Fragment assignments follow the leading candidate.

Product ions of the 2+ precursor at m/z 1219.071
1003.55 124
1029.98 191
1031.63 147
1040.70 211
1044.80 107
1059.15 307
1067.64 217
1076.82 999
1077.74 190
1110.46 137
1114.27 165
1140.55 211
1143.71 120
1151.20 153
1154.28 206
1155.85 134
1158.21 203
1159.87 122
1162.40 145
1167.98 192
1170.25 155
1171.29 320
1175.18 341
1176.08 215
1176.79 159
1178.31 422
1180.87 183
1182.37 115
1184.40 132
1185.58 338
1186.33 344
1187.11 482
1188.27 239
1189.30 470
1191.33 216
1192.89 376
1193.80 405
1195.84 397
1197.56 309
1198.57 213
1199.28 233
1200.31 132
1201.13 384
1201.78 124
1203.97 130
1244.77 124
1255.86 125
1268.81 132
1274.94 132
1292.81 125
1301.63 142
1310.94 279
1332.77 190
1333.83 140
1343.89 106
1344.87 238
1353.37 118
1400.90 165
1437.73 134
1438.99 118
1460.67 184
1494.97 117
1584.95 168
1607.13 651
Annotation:
* 1076.82 = y12
* 1310.94 = y14
* 1438.99 = y15
* 1607.13 = y17
* 1274.94 = b13
* 1343.89 = b14-H2O
* 1344.87 = b14-NH3
* 1077.74 = y12 M+1
Match: TAAVDAQSSPAQFSPPGSSGSSGSTR
Chance of being right: 60%
Other contenders: none found

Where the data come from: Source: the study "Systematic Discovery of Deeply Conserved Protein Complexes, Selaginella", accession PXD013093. Sample origin: Selaginella moellendorffii. Protein cleavage by trypsin. Source instrument: Orbitrap Fusion Lumos. MS2 resolution: low (0.5 m/z tolerance).